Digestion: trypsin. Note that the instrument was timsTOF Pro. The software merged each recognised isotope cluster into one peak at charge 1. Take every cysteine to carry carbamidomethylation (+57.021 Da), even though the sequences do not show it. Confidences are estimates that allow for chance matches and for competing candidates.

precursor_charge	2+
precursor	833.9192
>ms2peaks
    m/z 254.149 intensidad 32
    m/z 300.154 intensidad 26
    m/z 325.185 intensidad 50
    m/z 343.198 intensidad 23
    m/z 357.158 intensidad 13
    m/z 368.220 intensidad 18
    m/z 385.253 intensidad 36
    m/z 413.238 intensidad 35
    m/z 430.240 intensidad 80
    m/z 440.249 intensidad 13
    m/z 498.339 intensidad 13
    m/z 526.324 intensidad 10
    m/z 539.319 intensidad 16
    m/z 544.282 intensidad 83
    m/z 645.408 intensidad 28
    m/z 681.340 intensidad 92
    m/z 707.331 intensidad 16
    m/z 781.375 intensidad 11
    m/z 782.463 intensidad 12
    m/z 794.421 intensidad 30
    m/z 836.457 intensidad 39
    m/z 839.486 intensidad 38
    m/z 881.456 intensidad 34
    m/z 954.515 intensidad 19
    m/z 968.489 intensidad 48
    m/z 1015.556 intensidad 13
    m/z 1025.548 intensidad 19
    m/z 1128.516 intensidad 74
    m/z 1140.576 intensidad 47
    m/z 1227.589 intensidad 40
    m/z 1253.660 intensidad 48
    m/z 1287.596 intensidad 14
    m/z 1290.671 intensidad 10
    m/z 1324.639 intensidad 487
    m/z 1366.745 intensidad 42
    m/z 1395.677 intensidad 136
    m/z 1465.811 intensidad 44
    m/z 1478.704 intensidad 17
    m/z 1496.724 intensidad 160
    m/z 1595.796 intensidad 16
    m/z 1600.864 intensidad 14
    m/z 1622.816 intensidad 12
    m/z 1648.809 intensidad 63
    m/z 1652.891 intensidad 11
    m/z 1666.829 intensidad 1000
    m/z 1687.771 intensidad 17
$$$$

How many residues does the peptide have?
Residue count: 16.

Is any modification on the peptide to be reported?
Nope.

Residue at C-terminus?
R (arginine).

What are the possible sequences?
- AVTAPVCSSIHNPTGR | high, 99%

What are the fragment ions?
b3-H2O 254.149
b4-H2O 325.185
b4 343.198
int. PVC 357.158
y4 430.240
b5 440.249
b6 539.319
y5 544.282
y6 681.340
y7 794.421
y8 881.456
y9 968.489
y10 1128.516
y11 1227.589
y12 1324.639
y13 1395.677
y14-H2O 1478.704
y14 1496.724
y15 1595.796
precursor 1666.829